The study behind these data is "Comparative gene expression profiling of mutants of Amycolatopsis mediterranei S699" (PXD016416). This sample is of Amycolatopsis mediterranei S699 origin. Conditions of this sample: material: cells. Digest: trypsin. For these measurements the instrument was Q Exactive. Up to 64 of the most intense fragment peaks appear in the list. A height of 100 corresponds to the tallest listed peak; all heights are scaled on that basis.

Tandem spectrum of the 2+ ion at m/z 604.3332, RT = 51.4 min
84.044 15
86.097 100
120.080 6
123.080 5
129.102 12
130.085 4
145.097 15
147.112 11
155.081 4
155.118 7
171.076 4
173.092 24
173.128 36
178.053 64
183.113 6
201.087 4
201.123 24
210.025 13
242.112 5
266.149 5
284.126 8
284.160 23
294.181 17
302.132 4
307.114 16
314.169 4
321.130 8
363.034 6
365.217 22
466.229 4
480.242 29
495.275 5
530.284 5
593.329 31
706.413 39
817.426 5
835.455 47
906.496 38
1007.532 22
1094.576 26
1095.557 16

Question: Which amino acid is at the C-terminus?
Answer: K, that is, lysine.

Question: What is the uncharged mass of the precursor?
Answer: 1206.652 Da, i.e. (m/z − 1.00728) × 2.

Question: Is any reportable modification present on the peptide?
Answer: No, there is none to report.

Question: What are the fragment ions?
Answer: y1 +K = 147.112, y2 +F = 294.181, y3 +A = 365.217, y4 +D = 480.242, y5 +I = 593.329, y6 +L = 706.413, y7 +E = 835.455, y8 +A = 906.496, y9 +T = 1007.532, y10 +S = 1094.576, b2 +LS = 201.123, y1-H2O = 129.102, y1-NH3 = 130.085, y9-H2O^2 = 495.275, b2-H2O = 183.113, b3-H2O = 284.160, a2 = 173.128, internal-TA-CO = 145.097, internal-TA-H2O = 155.081, internal-TA = 173.092, internal-AE = 201.087, internal-TAE-H2O = 284.126, internal-TAE = 302.132, internal-AEL = 314.169, immonium E-H2O = 84.044, immonium L/I = 86.097, immonium F = 120.080

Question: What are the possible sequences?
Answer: LSTAELIDAFK
How sure: very high, 99%
Next best: none found